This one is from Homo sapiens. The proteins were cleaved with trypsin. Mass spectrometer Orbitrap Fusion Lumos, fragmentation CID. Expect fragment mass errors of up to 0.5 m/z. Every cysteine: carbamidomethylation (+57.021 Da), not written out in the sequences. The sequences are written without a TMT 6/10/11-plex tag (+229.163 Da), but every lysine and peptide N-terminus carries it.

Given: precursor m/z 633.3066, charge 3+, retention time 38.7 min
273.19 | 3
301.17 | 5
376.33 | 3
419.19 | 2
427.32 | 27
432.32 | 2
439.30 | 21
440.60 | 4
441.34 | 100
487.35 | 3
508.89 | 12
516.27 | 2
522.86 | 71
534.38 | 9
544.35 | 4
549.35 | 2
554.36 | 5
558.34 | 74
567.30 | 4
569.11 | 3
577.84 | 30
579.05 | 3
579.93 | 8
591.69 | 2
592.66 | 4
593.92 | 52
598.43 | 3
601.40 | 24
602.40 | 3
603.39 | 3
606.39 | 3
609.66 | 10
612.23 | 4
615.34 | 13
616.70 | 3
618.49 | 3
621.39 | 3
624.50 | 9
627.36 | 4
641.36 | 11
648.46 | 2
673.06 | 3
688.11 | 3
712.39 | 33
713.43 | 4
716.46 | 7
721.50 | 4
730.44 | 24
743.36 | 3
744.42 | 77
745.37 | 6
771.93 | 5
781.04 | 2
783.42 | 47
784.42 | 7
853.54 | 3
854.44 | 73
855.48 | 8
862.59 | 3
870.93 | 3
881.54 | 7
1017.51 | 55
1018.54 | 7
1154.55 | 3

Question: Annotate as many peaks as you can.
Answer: 441.34 [b6 2+], 744.42 [b5], 558.34 [b8 2+], 854.44 [y8], 522.86 [b7 2+], 1017.51 [y9], 593.92 [b9 2+], 783.42 [y7], 712.39 [y6], 577.84 [y10 2+], 730.44 [b12 2+], 439.30 [y3], 641.36 [y5], 534.38 [b3], 855.48 [y8 M+1], 716.46 [a5], 1018.54 [y9 M+1], 881.54 [b6], 784.42 [y7 M+1], 745.37 [b5 M+1], 554.36 [y4], 713.43 [y6 M+1], 1154.55 [y10], 673.06 [b11 2+], 862.59 [b14 2+], 516.27 [b3-H2O], 781.04 [b13 2+]

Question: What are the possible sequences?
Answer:
- GCSPLHYAAASDTYR [0.99]

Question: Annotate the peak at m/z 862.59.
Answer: Peak at m/z 862.59, assigned b14 2+: the first 14 residues (GCSPLHYAAASDTY), charge 2+.

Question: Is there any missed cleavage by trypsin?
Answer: There are none.